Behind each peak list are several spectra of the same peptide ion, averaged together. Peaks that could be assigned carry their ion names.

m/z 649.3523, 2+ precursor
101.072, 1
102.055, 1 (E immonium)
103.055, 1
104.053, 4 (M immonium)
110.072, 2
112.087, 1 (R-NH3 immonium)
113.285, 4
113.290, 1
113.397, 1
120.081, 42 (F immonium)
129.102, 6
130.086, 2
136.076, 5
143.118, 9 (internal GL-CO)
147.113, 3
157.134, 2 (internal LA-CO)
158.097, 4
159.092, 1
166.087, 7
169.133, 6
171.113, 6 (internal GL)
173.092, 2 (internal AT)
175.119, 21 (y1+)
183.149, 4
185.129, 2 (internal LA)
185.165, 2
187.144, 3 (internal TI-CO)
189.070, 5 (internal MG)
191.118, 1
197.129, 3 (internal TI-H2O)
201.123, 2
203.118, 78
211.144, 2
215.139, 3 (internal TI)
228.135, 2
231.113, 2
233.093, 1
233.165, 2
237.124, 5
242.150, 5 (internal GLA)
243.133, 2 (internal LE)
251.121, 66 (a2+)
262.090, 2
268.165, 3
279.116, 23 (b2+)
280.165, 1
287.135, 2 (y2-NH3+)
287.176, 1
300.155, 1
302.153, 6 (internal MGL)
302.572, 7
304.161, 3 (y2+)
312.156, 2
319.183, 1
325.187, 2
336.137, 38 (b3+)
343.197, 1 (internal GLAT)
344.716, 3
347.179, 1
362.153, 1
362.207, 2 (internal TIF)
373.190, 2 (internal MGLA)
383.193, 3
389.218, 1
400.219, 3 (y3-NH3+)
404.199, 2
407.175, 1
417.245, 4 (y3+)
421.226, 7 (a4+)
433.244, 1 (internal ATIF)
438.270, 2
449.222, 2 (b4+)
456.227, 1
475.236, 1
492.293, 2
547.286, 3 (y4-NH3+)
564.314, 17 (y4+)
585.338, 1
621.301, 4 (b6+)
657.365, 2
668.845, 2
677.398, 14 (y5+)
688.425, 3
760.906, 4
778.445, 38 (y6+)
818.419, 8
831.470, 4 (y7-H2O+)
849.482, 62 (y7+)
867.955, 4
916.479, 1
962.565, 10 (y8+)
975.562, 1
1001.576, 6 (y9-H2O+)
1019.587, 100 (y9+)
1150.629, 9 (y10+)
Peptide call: FMGLATIFLER [0.99]
Modified residues: none
Elemental formula: C61H96N14O15S
Monoisotopic mass: 1296.6900 Da
Share of listed intensity explained: 71%
Cleavages seen: 10 of 10
Species: Escherichia coli

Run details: Origin (species): Escherichia coli. MS/MS fragmentation: HCD.